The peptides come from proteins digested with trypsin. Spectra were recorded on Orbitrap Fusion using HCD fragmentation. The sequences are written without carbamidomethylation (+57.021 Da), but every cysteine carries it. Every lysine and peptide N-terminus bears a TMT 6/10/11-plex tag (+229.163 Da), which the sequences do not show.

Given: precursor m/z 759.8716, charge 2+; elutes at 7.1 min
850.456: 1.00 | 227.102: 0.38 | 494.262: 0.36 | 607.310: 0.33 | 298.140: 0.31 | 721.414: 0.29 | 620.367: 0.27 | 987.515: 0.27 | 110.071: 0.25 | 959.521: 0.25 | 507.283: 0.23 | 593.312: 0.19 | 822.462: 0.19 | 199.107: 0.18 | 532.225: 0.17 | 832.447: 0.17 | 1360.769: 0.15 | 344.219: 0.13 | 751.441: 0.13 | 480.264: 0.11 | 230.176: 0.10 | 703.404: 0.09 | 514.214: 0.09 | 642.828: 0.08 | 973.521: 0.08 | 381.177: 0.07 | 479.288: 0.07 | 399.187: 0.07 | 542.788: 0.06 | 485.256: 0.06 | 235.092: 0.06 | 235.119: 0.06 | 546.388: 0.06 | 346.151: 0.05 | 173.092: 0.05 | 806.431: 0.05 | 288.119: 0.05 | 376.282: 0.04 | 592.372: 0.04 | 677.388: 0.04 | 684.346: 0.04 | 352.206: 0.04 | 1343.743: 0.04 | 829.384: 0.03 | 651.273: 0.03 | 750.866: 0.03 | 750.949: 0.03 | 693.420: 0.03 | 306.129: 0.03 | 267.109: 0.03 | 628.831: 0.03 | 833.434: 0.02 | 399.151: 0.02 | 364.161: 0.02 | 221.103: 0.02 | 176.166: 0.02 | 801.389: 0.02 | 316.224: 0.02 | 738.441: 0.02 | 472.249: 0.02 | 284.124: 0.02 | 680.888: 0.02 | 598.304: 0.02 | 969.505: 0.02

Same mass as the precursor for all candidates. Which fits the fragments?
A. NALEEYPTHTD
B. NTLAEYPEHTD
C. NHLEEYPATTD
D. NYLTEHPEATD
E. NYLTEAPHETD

Option: D; peptide: NYLTEHPEATD.

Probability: 0.99
Fragment matches: immonium H (110.071) | int. AT (173.092) | int. PE-CO (199.107) | int. PE (227.102) | y2 (235.092) | int. HP (235.119) | int. EH (267.109) | y3-H2O (288.119) | int. PEA (298.140) | y3 (306.129) | a1 (316.224) | b1 (344.219) | int. EHP-H2O (346.151) | int. EHP (364.161) | int. PEAT (399.187) | a2 (479.288) | b6-H2O++ (485.256) | b6++ (494.262) | b2 (507.283) | y5-H2O (514.214) | y5 (532.225) | b7++ (542.788) | a3 (592.372) | b8-H2O++ (598.304) | b8++ (607.310) | b3 (620.367) | b9++ (642.828) | y6-H2O (651.273) | b10-H2O++ (684.346) | a4 (693.420) | b4-H2O (703.404) | b4 (721.414) | parent-H2O++ (750.866) | a5 (822.462) | b5-H2O (832.447) | b5-NH3 (833.434) | b5 (850.456) | a6 (959.521) | b6-H2O (969.505) | b6 (987.515)